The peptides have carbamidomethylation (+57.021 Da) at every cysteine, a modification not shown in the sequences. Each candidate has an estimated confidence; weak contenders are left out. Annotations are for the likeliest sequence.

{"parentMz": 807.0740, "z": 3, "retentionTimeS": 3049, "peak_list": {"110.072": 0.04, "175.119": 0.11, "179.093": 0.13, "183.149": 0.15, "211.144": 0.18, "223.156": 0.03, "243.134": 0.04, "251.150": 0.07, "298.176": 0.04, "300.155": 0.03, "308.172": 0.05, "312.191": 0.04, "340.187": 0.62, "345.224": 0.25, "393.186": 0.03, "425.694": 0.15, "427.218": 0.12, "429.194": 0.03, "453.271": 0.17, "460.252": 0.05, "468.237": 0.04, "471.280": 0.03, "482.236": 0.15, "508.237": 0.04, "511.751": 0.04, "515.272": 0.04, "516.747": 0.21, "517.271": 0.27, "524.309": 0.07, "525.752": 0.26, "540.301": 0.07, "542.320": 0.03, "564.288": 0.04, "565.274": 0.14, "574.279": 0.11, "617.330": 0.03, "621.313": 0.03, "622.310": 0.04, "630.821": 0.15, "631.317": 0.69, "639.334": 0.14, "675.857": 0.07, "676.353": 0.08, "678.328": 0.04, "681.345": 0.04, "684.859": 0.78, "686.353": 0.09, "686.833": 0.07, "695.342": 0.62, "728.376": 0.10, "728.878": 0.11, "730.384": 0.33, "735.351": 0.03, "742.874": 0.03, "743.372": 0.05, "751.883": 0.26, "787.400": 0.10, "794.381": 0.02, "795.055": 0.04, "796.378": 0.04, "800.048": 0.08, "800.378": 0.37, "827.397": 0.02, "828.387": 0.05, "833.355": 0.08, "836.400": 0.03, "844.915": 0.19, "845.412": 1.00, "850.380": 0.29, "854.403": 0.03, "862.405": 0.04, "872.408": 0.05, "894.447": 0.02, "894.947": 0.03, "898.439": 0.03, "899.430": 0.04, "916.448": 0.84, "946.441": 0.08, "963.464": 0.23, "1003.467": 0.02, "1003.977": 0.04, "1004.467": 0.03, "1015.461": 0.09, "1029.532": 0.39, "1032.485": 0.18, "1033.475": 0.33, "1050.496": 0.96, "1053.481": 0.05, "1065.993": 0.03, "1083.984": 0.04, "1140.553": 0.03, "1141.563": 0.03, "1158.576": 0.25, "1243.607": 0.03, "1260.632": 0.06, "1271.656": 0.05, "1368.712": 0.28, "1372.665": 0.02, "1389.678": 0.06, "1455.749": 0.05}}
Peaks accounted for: 110.072 -> imm(H), 175.119 -> y1, 183.149 -> internal PL-CO, 211.144 -> internal PL, 243.134 -> internal LE, 298.176 -> internal LSP, 300.155 -> internal LAD, 340.187 -> internal PLE, 345.224 -> y3, 427.218 -> internal SPLE, 453.271 -> internal PLEL, 460.252 -> y4, 515.272 -> y10(2+), 517.271 -> y5, 524.309 -> internal PLELA, 565.274 -> b5, 622.310 -> b13-H2O(2+), 631.317 -> y6, 639.334 -> internal PLELAD, 675.857 -> y13-H2O(2+), 676.353 -> y13-NH3(2+), 684.859 -> y13(2+), 686.833 -> b14-H2O(2+), 728.376 -> y14(2+), 728.878 -> y14(2+) 13C, 730.384 -> y7, 743.372 -> b15-H2O(2+), 827.397 -> y8-H2O, 828.387 -> y8-NH3, 833.355 -> b9-H2O, 836.400 -> b17-H2O(2+), 845.412 -> y8, 894.947 -> b18(2+), 898.439 -> y9-H2O, 899.430 -> y9-NH3, 916.448 -> y9, 946.441 -> b10-H2O, 1029.532 -> y10, 1033.475 -> b11-H2O, 1158.576 -> y11, 1243.607 -> b13-H2O, 1271.656 -> y12, 1368.712 -> y13, 1455.749 -> y14
Best candidate: (+42.01)-HLGSQGGGDLSPLELADVNGDGLR
Posterior probability: 0.90
Next best: none in contention
Modified residues: acetylation on the N-terminus
Formula: C101H163N31O38
Error: +9.4 ppm
Backbone bonds with an ion: 14 of 23
Protein: Protein FAM234B (FAM234B, A2RU67)
Protein positions: 139-162
Organism: Homo sapiens
Neutral mass: 2418.200 Da

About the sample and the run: The sample was taken from Homo sapiens. The peptides come from proteins digested with trypsin. Frag. method: HCD.